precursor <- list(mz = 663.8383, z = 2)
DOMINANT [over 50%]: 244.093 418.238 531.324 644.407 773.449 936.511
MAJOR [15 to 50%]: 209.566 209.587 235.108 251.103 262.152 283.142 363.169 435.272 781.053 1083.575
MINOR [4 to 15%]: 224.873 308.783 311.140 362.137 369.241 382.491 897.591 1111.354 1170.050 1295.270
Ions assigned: {"y2": 262.15, "y4": 418.24, "y5": 531.32, "y6": 644.41, "y7": 773.45, "y8": 936.51, "y9": 1083.58, "b3": 244.09, "internal-FY-CO": 283.14, "internal-FY": 311.14}
Best match: AGDFYEILGVSR
Assignment confidence: very high
Modifications: none
Molecular formula: C60H91N15O19
Precursor error: +0.4 ppm
Intensity explained: 67%
Bond coverage: 7 of 11
Source protein: Chaperone protein DnaJ (dnaJ, B1XQF6)
Residues: 2-13
Measured neutral mass: 1325.662 Da

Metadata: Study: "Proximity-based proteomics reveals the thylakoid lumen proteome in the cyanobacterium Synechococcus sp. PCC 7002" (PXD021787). The study's record names Synechococcus sp. and Picosynechococcus sp. PCC 7002. Sample conditions: strain: PCC 7002; material: cells; medium: A+ medium, 37 °C, continuous light; treatment: biotin-phenol 2.5 mM 30 min then H2O2 10 mM 1 min (APEX2 labelling); extract: streptavidin enrichment of biotinylated proteins, on-bead trypsin digest. Cleavage enzyme: trypsin. Acquisition instrument: Q Exactive HF-X. The software merged each recognised isotope cluster into one peak at charge 1.